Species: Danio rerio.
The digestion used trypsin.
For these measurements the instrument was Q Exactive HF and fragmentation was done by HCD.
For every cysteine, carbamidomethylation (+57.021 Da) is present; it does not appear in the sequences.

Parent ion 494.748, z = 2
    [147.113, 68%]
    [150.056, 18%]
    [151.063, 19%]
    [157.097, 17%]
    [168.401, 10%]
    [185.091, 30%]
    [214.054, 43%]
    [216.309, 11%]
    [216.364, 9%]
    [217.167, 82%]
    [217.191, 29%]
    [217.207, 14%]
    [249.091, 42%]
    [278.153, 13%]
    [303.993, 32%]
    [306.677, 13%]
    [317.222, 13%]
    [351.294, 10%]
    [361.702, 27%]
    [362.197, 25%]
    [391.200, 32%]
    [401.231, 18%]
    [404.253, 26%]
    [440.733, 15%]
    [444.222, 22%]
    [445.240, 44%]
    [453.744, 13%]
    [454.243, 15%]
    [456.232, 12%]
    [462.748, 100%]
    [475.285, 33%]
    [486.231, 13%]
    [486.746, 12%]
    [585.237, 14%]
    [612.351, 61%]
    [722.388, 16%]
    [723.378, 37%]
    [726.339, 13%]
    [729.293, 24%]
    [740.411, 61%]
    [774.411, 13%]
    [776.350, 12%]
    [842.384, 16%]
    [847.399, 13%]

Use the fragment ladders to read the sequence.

Precursor m/z 494.748, charge 2+, neutral mass 987.481 Da.

y ions in order from the C-terminus, measured from water plus a proton (19.018):
y1 147.113: +128.095 = K
y3 317.222: +170.109 = a gap that may be A + V, or G + L/I (this step gives no order)
y4 404.253: +87.031 = S
y5 475.285: +71.032 = A
y6 612.351: +137.066 = H
y7 740.411: +128.060 = Q
Last y ion to MH+: 248.08 = a gap that may be M(+15.99) + T (this step gives no order)

Starting from a proton (1.007), the b series reads from the N-terminus:
b2 249.091: +248.084 = a gap that may be M(+15.99) + T (this step gives no order)
b? 585.237: +336.146 = residues left unassigned
b? 729.293: +144.056 = a gap that may be G + S (this step gives no order)
b? 842.384: +113.091 = L/I
The gap from the last b ion to the whole peptide (MH+, less water) is 128.09, which corresponds to K

From b 729.293, y 317.222 and the neutral mass: 57.02 = G

So far the sequence reads <gap 248.084>QHASGLK, with masses in place of the unread parts. Any L could be I.

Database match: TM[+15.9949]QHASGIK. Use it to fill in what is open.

248.084: TM[+15.9949], 248.083 by calculation
Peptide mass: 987.481 Da (calculated).

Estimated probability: 99%
Ions assigned: [(147.11, "y1"), (185.09, "b2-CH4SO"), (249.09, "b2"), (306.68, "y6++"), (317.22, "y3"), (361.70, "y7-H2O++"), (362.20, "y7-NH3++"), (404.25, "y4"), (444.22, "y8++"), (462.75, "precursor-CH4SO++"), (475.29, "y5"), (486.23, "precursor-NH3++"), (585.24, "b5"), (612.35, "y6"), (722.39, "y7-H2O"), (723.38, "y7-NH3"), (729.29, "b7"), (740.41, "y7"), (842.38, "b8")]